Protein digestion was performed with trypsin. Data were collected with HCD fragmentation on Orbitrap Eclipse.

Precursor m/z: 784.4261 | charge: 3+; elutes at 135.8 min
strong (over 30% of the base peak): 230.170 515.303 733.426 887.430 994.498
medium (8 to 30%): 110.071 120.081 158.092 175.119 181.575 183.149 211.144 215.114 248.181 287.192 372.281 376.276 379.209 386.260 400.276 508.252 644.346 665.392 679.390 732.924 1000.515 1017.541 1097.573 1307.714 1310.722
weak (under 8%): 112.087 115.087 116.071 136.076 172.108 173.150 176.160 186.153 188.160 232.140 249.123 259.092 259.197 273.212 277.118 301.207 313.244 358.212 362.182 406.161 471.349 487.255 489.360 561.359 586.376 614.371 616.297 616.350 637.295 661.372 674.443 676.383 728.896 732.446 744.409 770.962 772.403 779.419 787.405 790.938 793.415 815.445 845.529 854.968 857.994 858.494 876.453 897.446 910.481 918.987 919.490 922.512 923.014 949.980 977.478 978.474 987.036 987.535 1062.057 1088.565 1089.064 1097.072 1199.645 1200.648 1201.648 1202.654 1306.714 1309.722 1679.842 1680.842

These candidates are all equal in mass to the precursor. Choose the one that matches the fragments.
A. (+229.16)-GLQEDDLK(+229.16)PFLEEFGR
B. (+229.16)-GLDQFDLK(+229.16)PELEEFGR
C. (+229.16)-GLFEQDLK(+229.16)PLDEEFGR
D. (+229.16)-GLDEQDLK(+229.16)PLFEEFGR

(D)

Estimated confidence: almost certain, 99%
Peaks accounted for:
mz,ion
175.119,y1 +R
232.140,y2 +G
379.209,y3 +F
508.252,y4 +E
637.295,y5 +E
897.446,y7 +LF
994.498,y8 +P
676.383,y9(2+) +K(+229.16)
732.924,y10(2+) +L
918.987,y13(2+) +EQD
287.192,b1 +(+229.16)-G
400.276,b2 +L
515.303,b3 +D
644.346,b4 +E
772.403,b5 +Q
887.430,b6 +D
1000.515,b7 +L
679.390,b8(2+) +K(+229.16)
857.994,b11(2+) +PLF
922.512,b12(2+) +E
987.036,b13(2+) +E
158.092,y1-NH3
215.114,y2-NH3
362.182,y3-NH3
977.478,y8-NH3
910.481,y13-NH3(2+)
259.197,a1
372.281,a2
616.350,a4
744.409,a5
183.149,internal PL-CO
211.144,internal PL
249.123,internal FE-CO
259.092,internal EE
277.118,internal FE
358.212,internal PLF
406.161,internal FEE
471.349,internal LK(+229.16)
487.255,internal PLFE
586.376,internal DLK(+229.16)
616.297,internal PLFEE
112.087,imm. R-NH3
120.081,imm. F
230.170,tag ion
733.426,y10(2+) M+1
858.494,b11(2+) M+1
919.490,y13(2+) M+1
923.014,b12(2+) M+1
978.474,y8-NH3 M+1
987.535,b13(2+) M+1